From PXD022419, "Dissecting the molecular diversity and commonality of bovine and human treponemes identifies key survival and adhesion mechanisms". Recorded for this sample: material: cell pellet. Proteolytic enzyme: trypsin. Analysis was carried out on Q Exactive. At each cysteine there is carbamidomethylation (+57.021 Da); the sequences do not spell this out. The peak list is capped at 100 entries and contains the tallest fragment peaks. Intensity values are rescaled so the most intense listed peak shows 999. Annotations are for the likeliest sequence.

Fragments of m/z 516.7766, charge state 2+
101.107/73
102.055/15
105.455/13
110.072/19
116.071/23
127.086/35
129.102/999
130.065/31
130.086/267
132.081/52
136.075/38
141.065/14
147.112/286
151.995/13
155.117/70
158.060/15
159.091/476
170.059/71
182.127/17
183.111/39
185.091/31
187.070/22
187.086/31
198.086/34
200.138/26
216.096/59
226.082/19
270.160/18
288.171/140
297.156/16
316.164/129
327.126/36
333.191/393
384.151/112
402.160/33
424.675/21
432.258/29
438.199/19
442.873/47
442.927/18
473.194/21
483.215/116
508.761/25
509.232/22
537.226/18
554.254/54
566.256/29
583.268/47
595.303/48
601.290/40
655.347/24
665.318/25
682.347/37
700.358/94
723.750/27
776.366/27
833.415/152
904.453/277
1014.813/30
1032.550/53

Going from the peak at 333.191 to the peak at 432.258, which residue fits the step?
Gap 99.067: valine (V), residue mass 99.068.

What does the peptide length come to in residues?
Its length is 9 residues.

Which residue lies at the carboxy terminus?
K, lysine.

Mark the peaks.
147.112: y1 | 333.191: y2 | 432.258: y3 | 833.415: y7 | 904.453: y8 | 200.138: b2 | 601.290: b6 | 700.358: b7 | 129.102: y1-H2O | 130.086: y1-NH3 | 316.164: y2-NH3 | 182.127: b2-H2O | 183.111: b2-NH3 | 185.091: b4-NH3++ | 483.215: b5-NH3 | 682.347: b7-H2O | 101.107: a1 | 187.070: internal GE | 198.086: internal NT-H2O | 216.096: internal NT | 402.160: internal GENT | 102.055: Imm-E | 159.091: Imm-W

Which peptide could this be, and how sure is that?
KAGENTVWK (99%)

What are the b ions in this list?
b2, b6 and b7.

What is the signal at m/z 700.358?
m/z 700.358 corresponds to b7, i.e. the first 7 residues (KAGENTV), charge 1+.

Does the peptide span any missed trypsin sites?
1 altogether: after K1.

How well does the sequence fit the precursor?
Expected m/z 516.7773; deviation -1.3 ppm.